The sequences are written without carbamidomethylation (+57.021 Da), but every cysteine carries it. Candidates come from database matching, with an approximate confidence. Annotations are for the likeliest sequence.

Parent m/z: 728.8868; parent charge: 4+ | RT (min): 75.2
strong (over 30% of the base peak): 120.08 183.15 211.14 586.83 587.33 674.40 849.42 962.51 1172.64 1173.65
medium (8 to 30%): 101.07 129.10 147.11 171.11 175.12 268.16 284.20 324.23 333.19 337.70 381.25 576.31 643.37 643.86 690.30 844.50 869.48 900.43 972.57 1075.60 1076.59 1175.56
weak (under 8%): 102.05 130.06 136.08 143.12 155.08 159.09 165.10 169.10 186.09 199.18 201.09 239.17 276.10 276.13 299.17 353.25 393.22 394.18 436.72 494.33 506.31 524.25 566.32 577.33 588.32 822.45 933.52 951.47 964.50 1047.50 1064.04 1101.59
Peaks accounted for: y1 +R at 175.12, y3 +AF at 393.22, y4 +L at 506.31, y6 +PA at 674.40, y6^2 at 337.70, y8 +GL at 844.50, y9 +Q at 972.57, y10 +E at 1101.59, y11 +A at 1172.64, y11^2 at 586.83, y17^2 at 869.48, y18^2 +Q at 933.52, b5 at 690.30, b6^2 +P at 394.18, b7 +I at 900.43, b8 +F at 1047.50, b8^2 at 524.25, b9 +Q at 1175.56, int(PGL) at 268.16, int(GLL) at 284.20, int(LGQ) at 299.17, int(PGLL) at 381.25, int(PGLLGQ) at 566.32, imm. Q at 101.07, imm. E at 102.05, imm. F at 120.08, y11^2 M+1 at 587.33, y11 M+1 at 1173.65
What it could be:
  FRCPEPIFQPGLLGQAEQGLPALAFR (confident, 99%)
Calculated monoisotopic mass: 2911.5167 Da
Mass error: +0.5 ppm
Share of listed intensity explained: 59%
Backbone bonds with an ion: 13 of 25
Taxon: Homo sapiens
Stretches of unproven order: F1-E5, P10-Q15, G19-L20, P21-A22, A24-F25

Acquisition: The sample material stems from Homo sapiens. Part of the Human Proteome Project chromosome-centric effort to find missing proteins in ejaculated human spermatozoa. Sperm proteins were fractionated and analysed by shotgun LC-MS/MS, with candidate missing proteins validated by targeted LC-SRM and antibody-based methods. Experimental condition: material: ejaculated spermatozoa. Proteolysis was carried out with trypsin. MS/MS fragmentation: HCD.